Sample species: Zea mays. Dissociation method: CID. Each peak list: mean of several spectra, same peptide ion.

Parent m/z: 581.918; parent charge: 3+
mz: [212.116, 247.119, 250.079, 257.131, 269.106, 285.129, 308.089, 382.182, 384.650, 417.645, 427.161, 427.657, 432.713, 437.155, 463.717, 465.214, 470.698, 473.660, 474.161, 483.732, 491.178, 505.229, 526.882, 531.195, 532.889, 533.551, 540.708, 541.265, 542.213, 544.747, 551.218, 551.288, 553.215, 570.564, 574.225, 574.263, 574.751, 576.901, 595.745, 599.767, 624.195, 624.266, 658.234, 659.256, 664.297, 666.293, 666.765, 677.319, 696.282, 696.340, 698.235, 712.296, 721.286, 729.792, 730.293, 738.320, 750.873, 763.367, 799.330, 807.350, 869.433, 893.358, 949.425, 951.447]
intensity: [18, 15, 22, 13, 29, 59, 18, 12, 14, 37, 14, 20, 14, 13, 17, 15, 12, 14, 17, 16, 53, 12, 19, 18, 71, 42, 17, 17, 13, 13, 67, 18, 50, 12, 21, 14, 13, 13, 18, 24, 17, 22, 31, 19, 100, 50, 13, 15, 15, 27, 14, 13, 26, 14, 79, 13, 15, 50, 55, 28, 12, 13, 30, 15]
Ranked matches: {"FHEDEHGEVISEC(cam)R": "strong"}
PTMs: carbamidomethylation on C13
Chemical formula: C72H106N22O27S
Calculated mass: 1742.7318 Da
Intensity explained: 41%
Order taken from the database: E3-E5, G7-E8, S11-R14
Ions assigned: 257.131 a2 | 285.129 b2 | 382.182 y6^2 | 417.645 b7-18^2 | 491.178 b8^2 | 532.889 y13^3 | 540.708 b9^2 | 551.218 y4 | 658.234 b5 | 664.297 y5 | 696.282 b12-18^2 | 721.286 y12-18^2 | 730.293 y12^2 | 763.367 y6 | 949.425 y8